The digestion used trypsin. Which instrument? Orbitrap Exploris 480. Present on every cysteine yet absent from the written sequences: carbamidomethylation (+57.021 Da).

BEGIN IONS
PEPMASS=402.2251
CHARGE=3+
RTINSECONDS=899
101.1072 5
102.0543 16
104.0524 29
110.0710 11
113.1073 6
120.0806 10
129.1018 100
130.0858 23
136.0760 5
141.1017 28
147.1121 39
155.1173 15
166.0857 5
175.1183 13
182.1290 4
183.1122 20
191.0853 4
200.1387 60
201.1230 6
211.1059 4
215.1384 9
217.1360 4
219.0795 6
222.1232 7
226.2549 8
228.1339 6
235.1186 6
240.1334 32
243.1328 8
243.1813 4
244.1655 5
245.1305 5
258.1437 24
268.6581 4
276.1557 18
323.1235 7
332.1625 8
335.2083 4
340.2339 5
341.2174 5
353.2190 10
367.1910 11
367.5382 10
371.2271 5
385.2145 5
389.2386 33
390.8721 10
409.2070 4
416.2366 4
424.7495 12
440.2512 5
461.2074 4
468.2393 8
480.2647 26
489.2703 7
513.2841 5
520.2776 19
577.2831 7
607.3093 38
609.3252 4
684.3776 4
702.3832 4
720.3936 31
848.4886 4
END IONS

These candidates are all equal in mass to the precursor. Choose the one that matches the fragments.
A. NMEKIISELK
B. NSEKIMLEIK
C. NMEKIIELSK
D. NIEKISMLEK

Pick D, NIEKISMLEK. Ion matches (b and y): 2 for A, 2 for B, 1 for C and 10 for D.

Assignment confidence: 99%
Peak identities: 101.1072 -> imm(K); 102.0543 -> imm(E); 104.0524 -> imm(M); 129.1018 -> y1-H2O; 130.0858 -> y1-NH3; 147.1121 -> y1; 183.1122 -> int(IS-H2O); 191.0853 -> int(SM-CO); 200.1387 -> a2; 201.1230 -> int(IS); 211.1059 -> b2-NH3; 215.1384 -> int(IE-CO); 217.1360 -> int(ML-CO); 219.0795 -> int(SM); 228.1339 -> b2; 243.1328 -> int(IE); 245.1305 -> int(ML); 258.1437 -> y2-H2O; 276.1557 -> y2; 332.1625 -> int(ISM); 371.2271 -> y3-H2O; 389.2386 -> y3; 416.2366 -> y7-NH3²⁺; 424.7495 -> y7²⁺; 461.2074 -> int(SMLE); 468.2393 -> b4-NH3; 480.2647 -> y8-H2O²⁺; 489.2703 -> y8²⁺; 520.2776 -> y4; 607.3093 -> y5; 702.3832 -> y6-H2O; 720.3936 -> y6; 848.4886 -> y7